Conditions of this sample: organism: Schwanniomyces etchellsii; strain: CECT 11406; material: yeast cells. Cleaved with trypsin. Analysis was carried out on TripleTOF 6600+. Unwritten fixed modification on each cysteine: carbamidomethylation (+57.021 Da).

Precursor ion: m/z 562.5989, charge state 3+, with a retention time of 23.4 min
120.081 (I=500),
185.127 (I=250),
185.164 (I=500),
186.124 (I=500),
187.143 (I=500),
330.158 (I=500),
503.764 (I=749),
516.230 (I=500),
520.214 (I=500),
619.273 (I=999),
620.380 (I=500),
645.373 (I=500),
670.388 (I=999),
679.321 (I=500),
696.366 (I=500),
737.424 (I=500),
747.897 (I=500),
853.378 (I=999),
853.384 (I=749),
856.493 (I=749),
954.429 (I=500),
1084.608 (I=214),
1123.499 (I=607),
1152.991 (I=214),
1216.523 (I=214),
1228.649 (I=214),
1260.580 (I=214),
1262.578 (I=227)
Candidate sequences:
  DFQEVITPNMYNSK | 0.90
Modified residues: none
Theoretical neutral mass: 1684.7767 Da
Precursor error: -1.1 ppm
Matched intensity: 23%
Residues the ladder does not order: D1-E4, P8-K14
Annotated peaks: imm F (120.081), b4 (520.214), b5 (619.273), y7 (853.384), y8 (954.429)